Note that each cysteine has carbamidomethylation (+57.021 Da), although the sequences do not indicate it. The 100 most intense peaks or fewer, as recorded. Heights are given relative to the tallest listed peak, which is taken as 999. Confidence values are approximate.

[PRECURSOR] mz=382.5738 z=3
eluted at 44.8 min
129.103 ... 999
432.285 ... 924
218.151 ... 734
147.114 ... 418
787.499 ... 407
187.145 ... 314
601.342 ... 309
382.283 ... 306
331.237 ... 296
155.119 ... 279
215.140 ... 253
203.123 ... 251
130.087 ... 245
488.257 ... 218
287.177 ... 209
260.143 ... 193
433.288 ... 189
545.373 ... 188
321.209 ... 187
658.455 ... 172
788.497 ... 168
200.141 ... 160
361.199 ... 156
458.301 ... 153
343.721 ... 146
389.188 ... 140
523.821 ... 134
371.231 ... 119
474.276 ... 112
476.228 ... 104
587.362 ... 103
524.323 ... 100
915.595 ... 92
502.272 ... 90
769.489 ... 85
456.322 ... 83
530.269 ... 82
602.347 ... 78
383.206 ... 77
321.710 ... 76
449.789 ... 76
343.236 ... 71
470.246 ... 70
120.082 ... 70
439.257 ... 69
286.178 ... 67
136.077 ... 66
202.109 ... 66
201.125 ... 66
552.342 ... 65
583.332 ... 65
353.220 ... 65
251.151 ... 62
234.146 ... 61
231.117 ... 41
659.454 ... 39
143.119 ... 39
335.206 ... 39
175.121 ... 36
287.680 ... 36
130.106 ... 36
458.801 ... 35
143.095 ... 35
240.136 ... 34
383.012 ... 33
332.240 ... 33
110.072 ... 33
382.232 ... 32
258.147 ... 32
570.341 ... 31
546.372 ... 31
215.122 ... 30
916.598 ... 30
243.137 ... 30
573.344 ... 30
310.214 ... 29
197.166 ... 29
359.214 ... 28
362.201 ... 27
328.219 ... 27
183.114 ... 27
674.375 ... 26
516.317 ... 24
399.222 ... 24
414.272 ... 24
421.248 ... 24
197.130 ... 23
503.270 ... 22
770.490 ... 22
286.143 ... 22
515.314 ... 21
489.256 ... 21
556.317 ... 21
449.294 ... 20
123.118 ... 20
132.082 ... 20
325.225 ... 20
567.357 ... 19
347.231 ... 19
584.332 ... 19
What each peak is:
y1 +K 147.114
y2 +A 218.151
y3 +L 331.237
y4 +T 432.285
y5 +I 545.373
y6 +L 658.455
y7 +E 787.499
y8 +K 915.595
y8++ 458.301
y9++ +M 523.821
b2 +VM 231.117
b3 +K 359.214
b4 +E 488.257
b5 +L 601.342
y1-H2O 129.103
y1-NH3 130.087
y2-H2O 200.141
y2-NH3 201.125
y4-H2O 414.272
y7-H2O 769.489
y8-H2O++ 449.294
y8-NH3++ 449.789
b4-H2O 470.246
b5-H2O 583.332
a2 203.123
a5 573.344
IT-CO internal 187.145
IT-H2O internal 197.130
IT internal 215.140
KE-H2O internal 240.136
EL internal 243.137
KE internal 258.147
MK internal 260.143
TLA internal 286.178
KEL-H2O internal 353.220
KEL internal 371.231
MKE internal 389.188
MKEL internal 502.272
y1-H2O 13C 130.106
y3 13C 332.240
y4 13C 433.288
y8++ 13C 458.801
b4 13C 489.256
MKEL internal 13C 503.270
y9++ 13C 524.323
y5 13C 546.372
b5-H2O 13C 584.332
b5 13C 602.347
y6 13C 659.454
y7-H2O 13C 770.490
y7 13C 788.497
y8 13C 916.598
First choice: VMKELITLAK, 99%
PTMs: none | Formula: C52H96N12O14S | Calculated mass: 1144.6890 Da | Error: +9.2 ppm | Protein match: Uridine 5'-monophosphate synthase (UMPS, P11172) | Neutral mass: 1144.700 Da | Stretches of unproven order: none

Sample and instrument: Sample organism: Homo sapiens. Fragmentation: HCD.